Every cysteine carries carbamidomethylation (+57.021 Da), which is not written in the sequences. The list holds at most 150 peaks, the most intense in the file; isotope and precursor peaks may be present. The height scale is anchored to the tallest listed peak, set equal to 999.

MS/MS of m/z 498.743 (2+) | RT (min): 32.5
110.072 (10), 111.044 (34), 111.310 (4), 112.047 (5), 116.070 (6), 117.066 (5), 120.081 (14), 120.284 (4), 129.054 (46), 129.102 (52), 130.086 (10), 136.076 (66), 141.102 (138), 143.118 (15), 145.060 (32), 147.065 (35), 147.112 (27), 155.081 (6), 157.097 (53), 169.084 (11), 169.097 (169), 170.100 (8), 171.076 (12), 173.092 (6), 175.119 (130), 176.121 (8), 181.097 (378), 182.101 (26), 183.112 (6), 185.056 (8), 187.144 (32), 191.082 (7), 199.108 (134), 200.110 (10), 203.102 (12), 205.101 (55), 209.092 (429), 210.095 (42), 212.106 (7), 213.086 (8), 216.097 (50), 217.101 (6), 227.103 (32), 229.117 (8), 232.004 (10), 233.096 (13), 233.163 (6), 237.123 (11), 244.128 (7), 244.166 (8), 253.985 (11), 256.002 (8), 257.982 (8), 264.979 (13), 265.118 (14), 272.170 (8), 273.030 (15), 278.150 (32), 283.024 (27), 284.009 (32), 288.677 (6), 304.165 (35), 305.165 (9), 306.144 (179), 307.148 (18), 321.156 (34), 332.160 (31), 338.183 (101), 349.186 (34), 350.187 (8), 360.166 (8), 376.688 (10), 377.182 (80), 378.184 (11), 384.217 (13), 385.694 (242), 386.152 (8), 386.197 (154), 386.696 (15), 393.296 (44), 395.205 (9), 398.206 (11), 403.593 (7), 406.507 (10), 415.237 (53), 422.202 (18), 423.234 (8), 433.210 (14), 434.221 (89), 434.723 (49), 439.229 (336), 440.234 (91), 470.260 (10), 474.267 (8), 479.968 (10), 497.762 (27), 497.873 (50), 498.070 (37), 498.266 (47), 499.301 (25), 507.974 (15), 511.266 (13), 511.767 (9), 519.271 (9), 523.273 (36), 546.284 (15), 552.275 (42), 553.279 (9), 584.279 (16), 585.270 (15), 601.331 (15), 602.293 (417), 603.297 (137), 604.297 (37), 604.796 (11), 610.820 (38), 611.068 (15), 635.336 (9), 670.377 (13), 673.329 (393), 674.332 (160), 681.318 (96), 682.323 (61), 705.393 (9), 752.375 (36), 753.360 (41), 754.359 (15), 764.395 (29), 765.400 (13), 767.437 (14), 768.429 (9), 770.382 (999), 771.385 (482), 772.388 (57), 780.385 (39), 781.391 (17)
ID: EPPAYTYR (almost certain)
PTMs: none; Chemical formula: C46H65N11O14; Share of listed intensity explained: 71%; Cleavages seen: 7 of 7; Source protein: Prolyl 3-hydroxylase 3 (P3H3, Q8IVL6); Precursor neutral mass: 995.471 Da; Order not fixed by the main ion series: none
Peak labels: 136.08: imm(Y), 141.10: int. PA-CO, 169.10: int. PA, 170.10: int. PA isotope, 175.12: y1+, 176.12: y1+ isotope, 199.11: a2+, 200.11: a2+ isotope, 209.09: b2-H2O+, 210.10: b2-H2O+ isotope, 227.10: b2+, 237.12: int. YT-CO, 265.12: int. YT, 306.14: b3-H2O+, 307.15: b3-H2O+ isotope, 321.16: y2-NH3+, 332.16: int. PAY, 338.18: y2+, 376.69: y6-H2O++, 377.18: b4-H2O+, 378.18: b4-H2O+ isotope, 385.69: y6++, 386.20: y6++ isotope, 386.70: y6++ 2nd isotope, 422.20: y3-NH3+, 433.21: int. PAYT, 434.22: y7++, 434.72: y7++ isotope, 439.23: y3+, 440.23: y3+ isotope, 584.28: y4-H2O+, 585.27: y4-NH3+, 602.29: y4+, 603.30: y4+ isotope, 604.30: y4+ 2nd isotope, 673.33: y5+, 674.33: y5+ isotope, 752.38: y6-H2O+, 753.36: y6-NH3+, 754.36: y6-NH3+ isotope, 770.38: y6+, 771.39: y6+ isotope, 772.39: y6+ 2nd isotope

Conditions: organism=Homo sapiens. The digest was prepared with trypsin. Which fragmentation method? HCD.